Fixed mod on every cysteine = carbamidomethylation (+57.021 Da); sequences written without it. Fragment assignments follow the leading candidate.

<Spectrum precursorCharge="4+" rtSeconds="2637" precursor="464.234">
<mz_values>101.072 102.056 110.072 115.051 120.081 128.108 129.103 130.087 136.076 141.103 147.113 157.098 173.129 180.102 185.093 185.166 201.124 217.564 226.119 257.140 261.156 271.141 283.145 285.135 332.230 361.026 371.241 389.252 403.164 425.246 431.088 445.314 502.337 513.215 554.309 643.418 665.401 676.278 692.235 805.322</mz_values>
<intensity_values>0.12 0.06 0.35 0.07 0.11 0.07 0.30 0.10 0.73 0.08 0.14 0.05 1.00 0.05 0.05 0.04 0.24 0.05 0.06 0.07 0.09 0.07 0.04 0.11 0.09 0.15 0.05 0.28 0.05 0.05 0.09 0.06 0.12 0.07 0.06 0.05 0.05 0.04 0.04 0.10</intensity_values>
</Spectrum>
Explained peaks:
102.056,imm. E
110.072,imm. H
129.103,y1-H2O
130.087,y1-NH3
136.076,imm. Y
147.113,y1
157.098,int. PS-CO
173.129,a2
185.093,int. PS
201.124,b2
371.241,y2-H2O
389.252,y2
425.246,y6^2
502.337,y3
513.215,int. LM[Oxidation]DH
665.401,y4
Top hit: TVLM[Oxidation]DHYEPSYIK[GG]K
Reliability: 90%
Modifications: oxidation on M4 and a diglycine remnant of ubiquitin on K13; Chemical formula: C83H128N20O26S; Share of listed intensity explained: 67%; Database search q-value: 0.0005; Protein: Leucine-rich repeats and immunoglobulin-like domains protein 3 (LRIG3, Q6UXM1); Neutral mass: 1852.907 Da; Residues the ladder does not order: T1-V2, L3-E8, P9-S10

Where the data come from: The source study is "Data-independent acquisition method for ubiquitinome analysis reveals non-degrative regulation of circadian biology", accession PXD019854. The sample was prepared from Homo sapiens. Recorded for this sample: strain: U2OS; material: cells; treatment: MG132 (proteasome inhibitor); dose: 10 µM; time: 4 h; medium: DMEM with 10% fetal bovine serum; extract: diGly (K-ε-GG) antibody enrichment; fraction: pool P2. Digestion enzyme: trypsin. These are HCD spectra acquired on Q Exactive.